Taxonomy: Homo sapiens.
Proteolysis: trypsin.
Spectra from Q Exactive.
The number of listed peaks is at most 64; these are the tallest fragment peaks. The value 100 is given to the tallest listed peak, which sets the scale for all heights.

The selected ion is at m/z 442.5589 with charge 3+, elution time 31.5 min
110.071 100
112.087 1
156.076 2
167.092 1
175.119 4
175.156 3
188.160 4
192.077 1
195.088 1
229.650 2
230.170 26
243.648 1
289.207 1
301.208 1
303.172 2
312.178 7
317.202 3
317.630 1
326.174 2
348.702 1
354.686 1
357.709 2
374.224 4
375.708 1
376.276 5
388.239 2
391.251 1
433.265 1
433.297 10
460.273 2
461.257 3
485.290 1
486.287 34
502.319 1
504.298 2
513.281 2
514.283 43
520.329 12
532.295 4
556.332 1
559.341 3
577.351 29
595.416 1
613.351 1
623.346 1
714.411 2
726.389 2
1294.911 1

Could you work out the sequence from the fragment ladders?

The uncharged mass of the precursor at m/z 442.5589 (3+) is 1324.655 Da.

The y series goes from the C-terminus, and its starting value is water plus a proton (19.018):
y1 376.276: +357.258 = K(+229.16)
y2 433.297: +57.021 = G
y3 520.329: +87.032 = S
y4 577.351: +57.022 = G
y5 714.411: +137.060 = H
From the final y ion to the whole peptide (MH+): 611.25 = unidentified residues

We read the b series from the N-terminus, starting from a proton (1.007):
b1 317.202: +316.195 = S with the terminal +229.16
b2 374.224: +57.022 = G

From b 374.224, y 714.411 and the neutral mass: 238.03 = unidentified residues

Partial sequence: (+229.16)-SG<gap 238.03>HGSGK(+229.16).

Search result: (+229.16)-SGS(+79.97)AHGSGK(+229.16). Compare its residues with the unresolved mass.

238.03: S(+79.97)A, 238.035 by calculation
Whole peptide: calculated 1324.654 Da, measured 1324.655.

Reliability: 99%
Peaks accounted for:
110.071,imm H
167.092,int HG-CO
195.088,int HG
230.170,cleaved tag
289.207,a1+
317.202,b1+
326.174,b5-H3PO4++
348.702,y5-H2O++
354.686,b6-H3PO4++
357.709,y5++
374.224,b2+
376.276,y1+
433.297,y2+
502.319,y3-H2O+
514.283,b4-H3PO4+
520.329,y3+
559.341,y4-H2O+
577.351,y4+
714.411,y5+